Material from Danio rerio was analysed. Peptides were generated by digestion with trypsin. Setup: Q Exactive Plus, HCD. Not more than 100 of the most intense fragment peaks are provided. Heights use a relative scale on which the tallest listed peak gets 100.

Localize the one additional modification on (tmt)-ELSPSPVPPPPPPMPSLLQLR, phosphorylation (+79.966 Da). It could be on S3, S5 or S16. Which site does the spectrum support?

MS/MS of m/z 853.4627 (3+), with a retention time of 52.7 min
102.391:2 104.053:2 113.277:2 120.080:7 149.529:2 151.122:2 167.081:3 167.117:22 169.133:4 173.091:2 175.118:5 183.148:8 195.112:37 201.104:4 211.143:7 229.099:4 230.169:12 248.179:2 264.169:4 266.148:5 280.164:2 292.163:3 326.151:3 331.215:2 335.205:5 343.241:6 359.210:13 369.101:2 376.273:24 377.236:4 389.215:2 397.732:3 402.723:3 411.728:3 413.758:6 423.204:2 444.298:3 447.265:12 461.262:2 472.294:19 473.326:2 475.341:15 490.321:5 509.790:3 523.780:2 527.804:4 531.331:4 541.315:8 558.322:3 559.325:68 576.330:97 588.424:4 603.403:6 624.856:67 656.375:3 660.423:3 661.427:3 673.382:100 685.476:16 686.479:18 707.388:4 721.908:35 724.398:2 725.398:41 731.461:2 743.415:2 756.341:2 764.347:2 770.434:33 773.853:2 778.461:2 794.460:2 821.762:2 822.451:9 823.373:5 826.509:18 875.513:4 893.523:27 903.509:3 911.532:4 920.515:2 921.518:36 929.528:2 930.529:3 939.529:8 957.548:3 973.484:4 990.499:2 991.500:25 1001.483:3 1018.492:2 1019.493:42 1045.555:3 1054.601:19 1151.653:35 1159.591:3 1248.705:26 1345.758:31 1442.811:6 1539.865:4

The location is S5: (tmt)-ELSPS(ph)PVPPPPPPMPSLLQLR. The fragment evidence, b3 at 559.325 and b4 at 656.375, agrees with S5 but not with S3. Agreement with y10++ at 576.330, y11++ at 624.856 and y12++ at 673.382 is found for S5 but not for S16.

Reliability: 0.99
Peak identities: 673.382 y12++, 576.330 y10++, 559.325 b3, 624.856 y11++, 1019.493 b7, 725.398 b5-H3PO4, 195.112 internal PP, 921.518 b7-H3PO4, 721.908 y13++, 1151.653 y10, 770.434 y14++, 1345.758 y12, 1248.705 y11, 991.500 a7, 167.117 internal PP-CO, 472.294 b2, 1054.601 y9, 826.509 y7, 359.210 b1, 230.169 tag ion, 822.451 b6-H3PO4, 541.315 b3-H2O, 939.529 y8-H2O, 1442.811 y13, 413.758 y7++, 823.373 b5, 175.118 y1, 201.104 internal PM-CO, 229.099 internal PM, 527.804 y9++, 1539.865 y14, 531.331 a3, 957.548 y8, 1001.483 b7-H2O, 326.151 internal PPM, 656.375 b4, 444.298 a2, 292.163 internal PPP, 104.053 imm M, 423.204 internal PPPM, 331.215 a1, 389.215 internal PPPP